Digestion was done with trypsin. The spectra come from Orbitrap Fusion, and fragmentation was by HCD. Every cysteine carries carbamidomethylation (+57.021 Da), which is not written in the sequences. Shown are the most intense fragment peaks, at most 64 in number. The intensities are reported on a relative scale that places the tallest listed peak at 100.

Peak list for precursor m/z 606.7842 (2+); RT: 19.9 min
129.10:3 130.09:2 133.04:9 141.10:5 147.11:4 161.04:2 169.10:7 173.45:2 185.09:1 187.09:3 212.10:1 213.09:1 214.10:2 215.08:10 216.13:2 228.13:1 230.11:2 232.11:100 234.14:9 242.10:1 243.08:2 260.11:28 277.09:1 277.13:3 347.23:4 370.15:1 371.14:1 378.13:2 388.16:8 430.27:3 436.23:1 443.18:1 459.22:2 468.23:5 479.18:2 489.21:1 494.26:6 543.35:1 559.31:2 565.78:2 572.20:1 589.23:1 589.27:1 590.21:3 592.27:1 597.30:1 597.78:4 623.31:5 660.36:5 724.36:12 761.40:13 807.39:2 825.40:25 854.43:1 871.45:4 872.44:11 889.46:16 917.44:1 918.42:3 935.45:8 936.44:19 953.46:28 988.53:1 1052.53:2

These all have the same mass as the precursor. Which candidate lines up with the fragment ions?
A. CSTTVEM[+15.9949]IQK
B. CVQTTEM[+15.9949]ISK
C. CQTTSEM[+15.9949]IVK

B fits best.

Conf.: high, 99%
Labelled peaks:
ion	m/z
y(1)-H2O	129.10
y(1)-NH3	130.09
a(1)	133.04
y(1)	147.11
QT-H2O internal	212.10
y(2)-H2O	216.13
VQ internal	228.13
QT internal	230.11
a(2)	232.11
y(2)	234.14
b(2)-H2O	242.10
b(2)	260.11
EM[+15.9949] internal	277.09
y(3)	347.23
b(3)-H2O	370.15
b(3)-NH3	371.14
TEM[+15.9949] internal	378.13
b(3)	388.16
y(4)-CH4SO	430.27
y(8)-H2O++	468.23
TTEM[+15.9949] internal	479.18
b(4)	489.21
y(4)	494.26
y(5)-CH4SO	559.31
p-H2O++	597.78
y(5)	623.31
y(6)-CH4SO	660.36
y(6)	724.36
y(7)-CH4SO	761.40
y(7)-H2O	807.39
y(7)	825.40
y(8)-CH4SO	889.46
y(8)-H2O	935.45
y(8)-NH3	936.44
y(8)	953.46
y(9)-CH4SO	988.53
y(9)	1052.53